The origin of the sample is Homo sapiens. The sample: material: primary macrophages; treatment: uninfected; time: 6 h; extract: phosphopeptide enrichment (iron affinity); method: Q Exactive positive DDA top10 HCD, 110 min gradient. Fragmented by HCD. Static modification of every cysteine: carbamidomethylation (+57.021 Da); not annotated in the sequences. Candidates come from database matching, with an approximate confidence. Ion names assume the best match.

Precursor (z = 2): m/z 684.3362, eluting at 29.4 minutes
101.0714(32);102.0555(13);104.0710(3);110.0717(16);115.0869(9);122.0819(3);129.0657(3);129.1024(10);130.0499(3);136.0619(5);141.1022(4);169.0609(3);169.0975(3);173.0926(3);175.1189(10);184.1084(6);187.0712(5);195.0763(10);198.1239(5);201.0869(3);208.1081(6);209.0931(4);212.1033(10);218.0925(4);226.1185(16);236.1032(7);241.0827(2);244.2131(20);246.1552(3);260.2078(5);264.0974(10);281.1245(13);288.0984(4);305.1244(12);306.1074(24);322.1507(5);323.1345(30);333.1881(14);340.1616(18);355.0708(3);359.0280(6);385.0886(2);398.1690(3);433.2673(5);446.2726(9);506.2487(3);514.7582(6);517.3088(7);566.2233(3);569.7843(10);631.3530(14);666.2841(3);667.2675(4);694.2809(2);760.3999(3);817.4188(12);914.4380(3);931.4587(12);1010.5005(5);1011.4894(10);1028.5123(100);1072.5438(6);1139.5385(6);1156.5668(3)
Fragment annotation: 1028.5123 y10; 101.0714 immonium Q; 323.1345 b3-NH3; 340.1616 b3; 226.1185 internal PQ; 631.3530 y6; 333.1881 y3; 102.0555 immonium E; 931.4587 y9; 817.4188 y8; 569.7843 y11-H2O²⁺; 195.0763 b2-NH3; 1011.4894 y10-NH3; 175.1189 y1; 212.1033 b2; 446.2726 y4; 517.3088 y5; 184.1084 a2; 514.7582 y10²⁺; 1139.5385 y11-NH3; 198.1239 internal PQ-CO; 1010.5005 y10-H2O; 187.0712 internal GE; 322.1507 b3-H2O; 1156.5668 y11; 760.3999 y7; 914.4380 y9-NH3; 246.1552 y2; 169.0609 internal GE-H2O; 398.1690 internal PNGE; 506.2487 y10-NH3²⁺
Top hit: NPQPNGENAISAR
Chance of being right: 0.99
Modifications: none
Molecular formula: C55H90N20O21
Error: -0.8 ppm
Intensity explained: 65%
Bond coverage: 11 of 12
Organism: Homo sapiens
Measured neutral mass: 1366.658 Da